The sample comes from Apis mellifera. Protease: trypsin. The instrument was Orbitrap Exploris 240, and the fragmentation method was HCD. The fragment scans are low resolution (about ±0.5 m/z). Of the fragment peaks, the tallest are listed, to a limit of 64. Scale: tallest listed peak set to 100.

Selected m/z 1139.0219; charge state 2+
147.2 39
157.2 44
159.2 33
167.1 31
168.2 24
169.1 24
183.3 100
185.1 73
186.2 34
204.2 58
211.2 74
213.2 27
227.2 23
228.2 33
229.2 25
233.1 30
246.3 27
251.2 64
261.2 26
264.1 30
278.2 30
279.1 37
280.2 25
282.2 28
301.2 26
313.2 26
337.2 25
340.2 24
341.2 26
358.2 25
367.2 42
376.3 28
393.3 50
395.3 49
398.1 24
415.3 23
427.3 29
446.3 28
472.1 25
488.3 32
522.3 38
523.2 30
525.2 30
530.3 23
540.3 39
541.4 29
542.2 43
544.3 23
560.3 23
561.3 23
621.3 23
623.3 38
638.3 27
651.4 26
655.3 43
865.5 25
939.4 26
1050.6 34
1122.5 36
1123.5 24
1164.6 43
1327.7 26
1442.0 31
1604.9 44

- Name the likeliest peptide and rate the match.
    DYPSPIYNYNGQDEVEFVK, 99%

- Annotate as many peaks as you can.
  147.2 [y1], 246.3 [y2], 393.3 [y3], 522.3 [y4], 621.3 [y5], 865.5 [y7], 1050.6 [y9], 1164.6 [y10], 1327.7 [y11], 1604.9 [y13], 279.1 [b2], 560.3 [b5], 228.2 [y2-H2O], 261.2 [b2-H2O], 358.2 [b3-H2O], 542.2 [b5-H2O], 251.2 [a2], 376.3 [b3 or y3-NH3]

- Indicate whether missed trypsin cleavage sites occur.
  No site was missed.

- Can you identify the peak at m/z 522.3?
  m/z 522.3 represents y4, namely the last 4 residues (EFVK), charge 1+.

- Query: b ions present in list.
  b2 and b5.